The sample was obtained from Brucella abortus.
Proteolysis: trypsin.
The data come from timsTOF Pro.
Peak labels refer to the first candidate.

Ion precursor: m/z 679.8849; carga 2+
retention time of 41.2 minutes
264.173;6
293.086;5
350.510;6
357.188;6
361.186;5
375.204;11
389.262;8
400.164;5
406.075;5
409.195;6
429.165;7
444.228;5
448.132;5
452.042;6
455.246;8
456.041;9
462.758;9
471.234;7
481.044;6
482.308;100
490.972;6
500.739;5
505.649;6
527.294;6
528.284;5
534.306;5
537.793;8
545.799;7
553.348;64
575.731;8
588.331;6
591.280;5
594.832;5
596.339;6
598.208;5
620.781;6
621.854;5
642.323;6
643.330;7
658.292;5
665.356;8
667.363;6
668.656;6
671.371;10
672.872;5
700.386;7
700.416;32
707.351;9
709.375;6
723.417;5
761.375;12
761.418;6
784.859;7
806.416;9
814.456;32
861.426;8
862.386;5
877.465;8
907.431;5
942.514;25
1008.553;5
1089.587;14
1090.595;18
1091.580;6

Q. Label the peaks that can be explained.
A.
482.308 y(4)
553.348 y(5) +A
700.416 y(6) +F
814.456 y(7) +N
942.514 y(8) +Q
1089.587 y(9) +F
594.832 y(10)^2 +V
806.416 b(7)
877.465 b(8) +A
527.294 b(5)-H2O
528.284 b(5)-NH3
642.323 b(6)-NH3
671.371 prec-NH3^2
375.204 internal VFQ
1090.595 y(9) 13C

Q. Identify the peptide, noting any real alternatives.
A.
1) VAVFQNFAPPIR, 99%

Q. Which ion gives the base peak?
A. m/z 482.308 is labelled y(4), which refers to the last 4 residues (PPIR), charge 1+.

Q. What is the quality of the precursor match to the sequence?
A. The calculated m/z equals 679.8826; accordingly, the error equals +3.4 ppm.

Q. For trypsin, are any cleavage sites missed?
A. Count: 0.

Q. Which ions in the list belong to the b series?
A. b7 and b8.